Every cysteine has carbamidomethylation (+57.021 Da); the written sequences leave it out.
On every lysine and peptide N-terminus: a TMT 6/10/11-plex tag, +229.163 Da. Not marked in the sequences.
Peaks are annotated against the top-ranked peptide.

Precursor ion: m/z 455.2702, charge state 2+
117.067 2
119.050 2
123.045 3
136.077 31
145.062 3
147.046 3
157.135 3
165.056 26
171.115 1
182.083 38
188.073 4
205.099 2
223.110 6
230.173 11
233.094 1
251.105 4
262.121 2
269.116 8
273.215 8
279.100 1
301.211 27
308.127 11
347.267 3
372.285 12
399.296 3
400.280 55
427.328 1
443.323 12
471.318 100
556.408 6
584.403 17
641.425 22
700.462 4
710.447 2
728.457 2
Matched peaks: y1 +Y (182.083); y2 +S (269.116); b1 +A (301.211); b2 +V (400.280); b3 +A (471.318); b4 +L (584.403); b5 +G (641.425); b6 +S (728.457); y2-H2O (251.105); y3-H2O (308.127); b6-H2O (710.447); a1 (273.215); a2 (372.285); a3 (443.323); a4 (556.408); a6 (700.462); internal GS-CO (117.067); internal GS (145.062); internal VA (171.115); imm(Y) (136.077); tag ion (230.173)
Best hit: AVALGSY [65%]; else AVALSGY [10%]
Precursor neutral mass: 908.526 Da

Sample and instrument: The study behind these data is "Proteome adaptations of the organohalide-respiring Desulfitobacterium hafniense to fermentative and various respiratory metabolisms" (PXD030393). The sample comes from Desulfitobacterium hafniense DCB-2. Sample details: strain: DCB-2; material: cells; extract: OFF-Gel peptide fraction; fraction: 07. Proteins were cut into peptides with trypsin. Spectra were acquired by HCD fragmentation; the instrument was Orbitrap Fusion Lumos.